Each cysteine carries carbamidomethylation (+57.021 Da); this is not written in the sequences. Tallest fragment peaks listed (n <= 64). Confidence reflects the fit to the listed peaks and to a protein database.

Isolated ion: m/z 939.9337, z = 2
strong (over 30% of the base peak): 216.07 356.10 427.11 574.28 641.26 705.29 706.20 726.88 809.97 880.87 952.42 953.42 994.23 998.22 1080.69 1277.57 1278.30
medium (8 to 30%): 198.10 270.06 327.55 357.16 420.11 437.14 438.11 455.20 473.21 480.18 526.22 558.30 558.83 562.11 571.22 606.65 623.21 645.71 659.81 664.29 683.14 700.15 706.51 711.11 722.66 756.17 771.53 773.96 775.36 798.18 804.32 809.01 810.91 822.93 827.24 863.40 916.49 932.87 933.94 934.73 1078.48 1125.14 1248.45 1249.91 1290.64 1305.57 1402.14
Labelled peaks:
- 526.22: y4
- 641.26: y5 +D
- 756.17: y6 +D
- 952.42: y8 +PV
- 1277.57: y11 +PEV
- 473.21: b5
- 623.21: y5-H2O
- 356.10: b4-H2O
- 455.20: b5-H2O
- 574.28: a6
- 953.42: y8 isotope
Matches: {"SASQVEPEVPVDDYDTK": "90%"}
Mods: none
Formula: C80H123N19O33
Precursor error: -0.1 ppm
Explained intensity: 25%
Bonds covered: 6 of 16
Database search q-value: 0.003
Protein: Rho termination factor-like (Tery_0149, Q11A30)
Location: 102-118
Measured neutral mass: 1877.853 Da
Peptide ends: one end was not made by the enzyme
Order not shown by the fragments: S1-V5, P7-V9, P10-V11, Y14-K17

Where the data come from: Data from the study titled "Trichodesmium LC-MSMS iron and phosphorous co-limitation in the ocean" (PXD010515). Sample: Trichodesmium erythraeum IMS101. Sample conditions: strain: IMS101. The peptides result from digestion with trypsin. Analysis was carried out on Orbitrap Fusion. MS2 resolution: low (0.5 m/z tolerance).